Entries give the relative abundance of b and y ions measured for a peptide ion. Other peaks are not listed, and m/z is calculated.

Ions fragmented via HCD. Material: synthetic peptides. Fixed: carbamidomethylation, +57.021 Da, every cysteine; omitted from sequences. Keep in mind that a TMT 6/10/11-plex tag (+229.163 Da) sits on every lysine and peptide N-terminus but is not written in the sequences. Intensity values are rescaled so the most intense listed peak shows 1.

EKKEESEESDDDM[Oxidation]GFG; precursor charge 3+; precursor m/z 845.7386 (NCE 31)
<peaks>
mz 223.11, ab 0.362, ann y2
mz 280.13, ab 0.085, ann y3
mz 358.74, ab 0.021, ann b2 2+
mz 359.21, ab 0.021, ann b1
mz 427.16, ab 0.064, ann y4
mz 537.37, ab 0.043, ann b3 2+
mz 601.89, ab 0.106, ann b4 2+
mz 666.41, ab 0.213, ann b5 2+
mz 709.93, ab 0.043, ann b6 2+
mz 774.45, ab 0.192, ann b7 2+
mz 838.97, ab 0.255, ann b8 2+
mz 882.49, ab 0.128, ann b9 2+
mz 940.00, ab 0.383, ann b10 2+
mz 997.51, ab 0.383, ann b11 2+
mz 1055.03, ab 1.000, ann b12 2+
mz 1128.54, ab 0.234, ann b13 2+
mz 1157.05, ab 0.489, ann b14 2+
</peaks>

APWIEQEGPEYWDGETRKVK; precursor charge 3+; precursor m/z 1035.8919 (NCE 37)
<peaks>
mz 301.21, ab 0.830, ann b1
mz 376.28, ab 0.270, ann y1
mz 398.26, ab 0.060, ann b2
mz 475.34, ab 0.050, ann y2
mz 545.38, ab 0.250, ann y5 2+
mz 584.34, ab 0.180, ann b3
mz 638.41, ab 1.000, ann y7 2+
mz 695.92, ab 0.040, ann y8 2+
mz 697.42, ab 0.150, ann b4
mz 788.96, ab 0.030, ann y9 2+
mz 826.47, ab 0.150, ann b5
mz 832.60, ab 0.050, ann y3
mz 870.50, ab 0.090, ann y10 2+
mz 954.52, ab 0.070, ann b6
mz 983.54, ab 0.080, ann y12 2+
mz 1012.05, ab 0.260, ann y13 2+
mz 1076.58, ab 0.080, ann y14 2+
mz 1083.57, ab 0.080, ann b7
mz 1089.75, ab 0.030, ann y5
mz 1140.59, ab 0.120, ann b8
mz 1205.13, ab 0.060, ann y16 2+
mz 1261.67, ab 0.040, ann y17 2+
mz 1275.81, ab 0.130, ann y7
mz 1403.23, ab 0.130, ann y19 2+
</peaks>

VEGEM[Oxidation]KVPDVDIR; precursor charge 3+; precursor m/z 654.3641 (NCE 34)
<peaks>
mz 175.12, ab 0.070, ann y1
mz 288.20, ab 1.000, ann y2
mz 329.24, ab 0.030, ann b1
mz 458.28, ab 0.020, ann b2
mz 502.30, ab 0.050, ann y4
mz 574.82, ab 0.020, ann b6 2+
mz 624.36, ab 0.050, ann b7 2+
mz 644.35, ab 0.010, ann b4
mz 714.38, ab 0.020, ann y6
mz 730.40, ab 0.030, ann b9 2+
mz 837.44, ab 0.120, ann b11 2+
</peaks>

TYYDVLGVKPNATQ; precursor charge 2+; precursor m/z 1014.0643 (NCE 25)
<peaks>
mz 147.08, ab 0.030, ann y1
mz 248.12, ab 0.040, ann y2
mz 331.22, ab 0.280, ann b1
mz 494.28, ab 0.260, ann b2
mz 530.26, ab 0.790, ann y5
mz 657.34, ab 0.220, ann b3
mz 749.44, ab 1.000, ann b9 2+
mz 772.37, ab 0.950, ann b4
mz 854.99, ab 0.280, ann b11 2+
mz 871.44, ab 0.440, ann b5
mz 887.51, ab 0.610, ann y6
mz 890.51, ab 0.500, ann b12 2+
mz 941.03, ab 0.690, ann b13 2+
mz 984.52, ab 0.580, ann b6
mz 986.58, ab 0.150, ann y7
mz 1041.55, ab 0.180, ann b7
mz 1043.60, ab 0.600, ann y8
mz 1140.61, ab 0.370, ann b8
mz 1156.69, ab 0.280, ann y9
mz 1255.76, ab 0.350, ann y10
mz 1370.78, ab 0.100, ann y11
mz 1497.87, ab 0.260, ann b9
mz 1533.85, ab 0.050, ann y12
</peaks>

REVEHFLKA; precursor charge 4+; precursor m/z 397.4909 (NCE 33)
<peaks>
mz 258.16, ab 0.020, ann b2 2+
mz 294.17, ab 0.070, ann b5 3+
mz 307.69, ab 0.010, ann b3 2+
mz 343.19, ab 0.010, ann b6 3+
mz 358.22, ab 0.110, ann y7 3+
mz 372.22, ab 0.410, ann b4 2+
mz 440.75, ab 1.000, ann b5 2+
mz 447.31, ab 0.490, ann y2
mz 514.28, ab 0.140, ann b6 2+
mz 560.40, ab 0.110, ann y3
mz 707.47, ab 0.010, ann y4
mz 743.42, ab 0.050, ann b4
mz 880.48, ab 0.020, ann b5
</peaks>

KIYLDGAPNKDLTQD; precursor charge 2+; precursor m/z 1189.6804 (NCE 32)
<peaks>
mz 587.43, ab 0.410, ann b1
mz 700.51, ab 0.200, ann b2
mz 863.58, ab 0.160, ann b3
mz 894.55, ab 0.140, ann b10 2+
mz 948.52, ab 0.060, ann y6
mz 952.07, ab 0.960, ann b11 2+
mz 976.66, ab 0.130, ann b4
mz 1008.61, ab 0.320, ann b12 2+
mz 1059.13, ab 0.200, ann b13 2+
mz 1091.69, ab 1.000, ann b5
mz 1123.16, ab 0.310, ann b14 2+
mz 1148.71, ab 0.080, ann b6
mz 1159.62, ab 0.430, ann y8
mz 1219.75, ab 0.300, ann b7
mz 1230.65, ab 0.030, ann y9
mz 1287.67, ab 0.550, ann y10
mz 1402.70, ab 0.090, ann y11
mz 1430.84, ab 0.030, ann b9
mz 1515.79, ab 0.050, ann y12
mz 1678.85, ab 0.040, ann y13
</peaks>

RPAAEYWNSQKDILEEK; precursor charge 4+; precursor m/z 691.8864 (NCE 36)
<peaks>
mz 193.64, ab 0.043, ann b1 2+
mz 277.68, ab 0.021, ann b3 2+
mz 313.20, ab 0.064, ann b4 2+
mz 376.28, ab 0.553, ann y1
mz 377.72, ab 0.724, ann b5 2+
mz 386.27, ab 0.255, ann b1
mz 459.26, ab 0.362, ann b6 2+
mz 505.32, ab 0.532, ann y2
mz 552.30, ab 0.255, ann b7 2+
mz 554.36, ab 0.021, ann b3
mz 597.33, ab 0.128, ann b11 3+
mz 609.32, ab 0.362, ann b8 2+
mz 625.40, ab 0.064, ann b4
mz 634.36, ab 0.638, ann y3
mz 635.67, ab 1.000, ann b12 3+
mz 652.83, ab 0.106, ann b9 2+
mz 666.91, ab 0.192, ann y7 2+
mz 673.37, ab 0.170, ann b13 3+
mz 711.06, ab 0.085, ann b14 3+
mz 716.86, ab 0.043, ann b10 2+
mz 730.94, ab 0.085, ann y8 2+
mz 747.45, ab 0.532, ann y4
mz 754.08, ab 0.064, ann b15 3+
mz 754.44, ab 0.298, ann b5
mz 774.46, ab 0.255, ann y9 2+
mz 797.09, ab 0.021, ann b16 3+
mz 831.48, ab 0.234, ann y10 2+
mz 860.53, ab 0.213, ann y5
mz 917.50, ab 0.213, ann b6
mz 924.52, ab 0.085, ann y11 2+
mz 953.00, ab 0.170, ann b12 2+
mz 975.56, ab 0.128, ann y6
mz 1009.55, ab 0.021, ann b13 2+
mz 1103.58, ab 0.043, ann b7
mz 1190.13, ab 0.021, ann y16 2+
mz 1217.63, ab 0.021, ann b8
</peaks>